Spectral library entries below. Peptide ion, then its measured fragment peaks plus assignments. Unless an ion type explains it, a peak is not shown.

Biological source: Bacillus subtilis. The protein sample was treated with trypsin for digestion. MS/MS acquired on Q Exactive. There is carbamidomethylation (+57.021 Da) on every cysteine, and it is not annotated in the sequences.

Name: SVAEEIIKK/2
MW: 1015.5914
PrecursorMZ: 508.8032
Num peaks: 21
129.102 17 y1-H2O
130.086 5 y1-NH3
147.113 7 y1
159.112 100 a2
173.092 3 int(AE-CO)
187.107 34 b2
201.085 6 int(AE)
242.184 5 int(IK)
258.143 5 b3
275.205 10 y2
330.126 6 int(AEE)
372.173 1 int(EEI)
388.288 6 y3
415.747 10 y7++
443.211 10 int(AEEI)
465.289 1 y8++
501.382 3 y4
630.419 8 y5
759.461 11 y6
812.492 2 y7-H2O
830.494 62 y7
Estimated confidence: high

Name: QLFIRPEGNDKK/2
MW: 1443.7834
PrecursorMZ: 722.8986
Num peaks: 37
101.072 4 a1
120.081 8 F immonium
129.102 54 y1-H2O
130.086 12 y1-NH3
147.113 30 y1
214.154 26 a2
224.140 5 b2-H2O
242.148 13 b2
257.198 8 y2-H2O
258.183 4 y2-NH3
275.206 54 y2
389.218 9 b3
390.232 5 y3
561.303 8 y5
576.793 5 b10-H2O++
602.327 6 y10++
640.847 19 b11-H2O++
641.367 10 b5-NH3
649.851 6 b11++
658.410 9 b5
713.893 58 precursor-H2O++
714.382 100 precursor-NH3++
787.386 8 y7
867.460 4 b7-NH3
884.508 7 b7
943.490 5 y8
1038.523 4 b9-NH3
1055.555 6 b9
1056.564 7 y9
1152.559 5 b10-H2O
1153.568 19 b10-NH3
1170.588 49 b10
1186.626 2 y10-NH3
1203.645 15 y10
1281.662 2 b11-NH3
1298.684 13 b11
1299.711 13 y11-NH3
Estimated confidence: high

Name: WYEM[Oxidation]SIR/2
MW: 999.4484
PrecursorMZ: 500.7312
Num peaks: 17
102.055 12 E immonium
136.075 19 Y immonium
158.091 3 y1-NH3
159.091 100 W immonium
175.118 32 y1
288.199 5 y2
322.152 38 a2
350.147 3 b2
375.235 13 y3
458.267 17 y4-CH4SO
492.223 11 precursor-NH3++
522.268 15 y4
587.315 66 y5-CH4SO
633.297 6 y5-H2O
651.317 56 y5
750.373 61 y6-CH4SO
814.369 62 y6
Estimated confidence: high

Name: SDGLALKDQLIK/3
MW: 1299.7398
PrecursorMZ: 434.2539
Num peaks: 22
129.102 100 y1-H2O
130.086 60 y1-NH3
147.113 78 y1
175.070 92 a2
203.067 74 b2
242.148 44 int(GLA)
260.086 33 b3
260.198 25 y2
286.140 20 int(DGL)
357.174 23 int(DQL)
372.731 21 y6++
429.271 24 y7++
464.796 79 y8++
501.339 15 y4
521.341 14 y9++
549.839 64 y10++
598.353 37 y5-H2O
607.365 35 y11++
616.366 47 y5
744.462 67 y6
857.537 24 y7
928.587 33 y8
Estimated confidence: high

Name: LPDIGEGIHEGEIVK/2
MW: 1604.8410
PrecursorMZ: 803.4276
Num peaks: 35
129.102 57 y1-H2O
130.086 17 y1-NH3
147.113 44 y1
183.151 13 a2
211.145 14 b2
213.087 42 int(PD)
246.181 24 y2
298.178 6 a3
308.161 5 b3-H2O
326.169 77 b3
359.265 13 y3
439.255 15 b4
512.237 13 int(PDIGE)
545.331 16 y5
624.290 29 b12++
625.316 7 b6
640.842 32 y12++
674.378 13 y6
680.836 14 b13++
737.875 17 y14-H2O++
746.887 100 y14++
794.436 20 precursor-H2O++
794.922 13 precursor-NH3++
795.411 15 b8
811.434 39 y7
924.512 12 y8
981.521 31 y9
1061.534 6 b10
1110.576 12 y10
1167.588 66 y11
1247.582 16 b12
1280.662 11 y12
1360.649 11 b13
1395.734 19 y13
1459.730 6 b14
Estimated confidence: high

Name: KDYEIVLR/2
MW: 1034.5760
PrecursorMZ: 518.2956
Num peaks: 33
101.107 8 a1
102.055 1 E immonium
136.075 7 Y immonium
158.093 2 y1-NH3
175.118 22 y1
213.159 1 int(IV)
226.119 13 b2-H2O
227.103 12 b2-NH3
244.129 12 b2
251.104 3 int(DY-CO)
265.120 1 int(YE-CO)
271.175 5 y2-NH3
279.097 1 int(DY)
288.204 6 y2
293.116 3 int(YE)
370.247 1 y3-NH3
387.272 12 y3
389.182 2 b3-H2O
390.160 2 b3-NH3
407.198 3 b3
408.143 3 int(DYE)
500.361 22 y4
509.296 5 precursor-H2O++
509.781 22 precursor-NH3++
536.231 3 b4
611.389 1 y5-H2O
629.397 23 y5
649.318 1 b5
748.387 4 b6
792.460 64 y6
889.490 1 y7-H2O
890.472 3 y7-NH3
907.497 100 y7
Estimated confidence: high